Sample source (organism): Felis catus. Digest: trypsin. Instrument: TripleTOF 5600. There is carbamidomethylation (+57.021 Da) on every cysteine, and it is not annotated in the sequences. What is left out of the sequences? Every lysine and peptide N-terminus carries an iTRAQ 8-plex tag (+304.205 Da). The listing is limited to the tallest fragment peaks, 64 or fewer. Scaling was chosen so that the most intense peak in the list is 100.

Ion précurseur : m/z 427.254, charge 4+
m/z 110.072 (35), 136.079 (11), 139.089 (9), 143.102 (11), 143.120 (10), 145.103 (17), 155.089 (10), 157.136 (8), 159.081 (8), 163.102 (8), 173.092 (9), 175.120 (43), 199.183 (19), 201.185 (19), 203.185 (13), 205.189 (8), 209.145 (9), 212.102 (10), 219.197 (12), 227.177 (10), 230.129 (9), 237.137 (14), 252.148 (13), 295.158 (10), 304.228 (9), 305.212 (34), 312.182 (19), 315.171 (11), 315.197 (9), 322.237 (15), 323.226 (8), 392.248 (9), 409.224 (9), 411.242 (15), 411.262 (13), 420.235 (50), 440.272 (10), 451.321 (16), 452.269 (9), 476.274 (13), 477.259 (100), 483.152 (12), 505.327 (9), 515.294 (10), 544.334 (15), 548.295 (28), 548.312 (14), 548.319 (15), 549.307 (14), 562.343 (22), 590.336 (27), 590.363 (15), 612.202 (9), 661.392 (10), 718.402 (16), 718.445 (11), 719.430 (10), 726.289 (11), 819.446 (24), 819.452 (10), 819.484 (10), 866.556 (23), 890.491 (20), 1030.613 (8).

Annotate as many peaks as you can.
y1 at 175.120; y2 at 312.182; y3 at 411.242; y4 at 548.312; y5 at 661.392; y6 at 718.402; y7 at 819.452; y8 at 890.491; b1 at 420.235; b2 at 477.259; b3 at 590.336; a1 at 392.248; a3 at 562.343; H immonium at 110.072; intact tag at 305.212

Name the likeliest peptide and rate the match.
DGILLATGLHVHR
Probability correct: 0.99

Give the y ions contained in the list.
y1, y2, y3, y4, y5, y6, y7 and y8.

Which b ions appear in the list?
b1, b2 and b3.